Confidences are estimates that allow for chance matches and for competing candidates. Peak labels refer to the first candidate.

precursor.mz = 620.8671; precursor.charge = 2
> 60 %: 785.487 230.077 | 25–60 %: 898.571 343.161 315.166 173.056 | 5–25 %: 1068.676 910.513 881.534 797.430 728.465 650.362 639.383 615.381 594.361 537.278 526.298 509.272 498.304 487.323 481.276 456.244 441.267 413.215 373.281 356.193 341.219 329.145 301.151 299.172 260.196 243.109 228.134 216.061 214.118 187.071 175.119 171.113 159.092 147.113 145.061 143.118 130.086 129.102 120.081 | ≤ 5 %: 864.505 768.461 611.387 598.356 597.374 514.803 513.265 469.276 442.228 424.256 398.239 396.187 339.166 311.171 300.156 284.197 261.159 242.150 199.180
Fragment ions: y(1)-H2O 129.10, y(1)-NH3 130.09, int(GL-CO) 143.12, a(1) 145.06, y(1) 147.11, int(GL) 171.11, b(1) 173.06, int(NL) 228.13, b(2) 230.08, int(LQ) 242.15, int(QN) 243.11, y(2) 260.20, int(GLL) 284.20, int(GLQ) 299.17, a(3) 315.17, int(NLL) 341.22, b(3) 343.16, int(LQN) 356.19, y(3) 373.28, int(GLQN) 413.22, b(4) 456.24, int(LQNL) 469.28, y(4) 487.32, b(5) 513.27, y(5)-NH3 598.36, y(5) 615.38, y(6) 728.47, y(7)-NH3 768.46, y(7) 785.49, y(8) 898.57, y(10) 1068.68
ID: [Carbamyl]-EGLLGLQNLLK
Estimated confidence: 99%
Elemental formula: C55H97N15O17 | Calculated monoisotopic mass: 1239.7187 Da | Mass error: +0.8 ppm | Share of listed intensity explained: 68%

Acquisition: This sample is of Homo sapiens origin. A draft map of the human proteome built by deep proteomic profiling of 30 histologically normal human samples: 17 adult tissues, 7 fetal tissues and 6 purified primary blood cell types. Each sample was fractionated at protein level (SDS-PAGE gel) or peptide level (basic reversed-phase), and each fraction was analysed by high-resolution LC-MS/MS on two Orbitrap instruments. Recorded for this sample: clinical group: histologically normal; time: adult; material: monocytes; extract: basic reversed-phase peptide fractionation; method: basic reversed-phase fractionation, LTQ Orbitrap Elite; fraction: 05. Peptides were produced with trypsin as the protease. MS2 fragmentation method: HCD.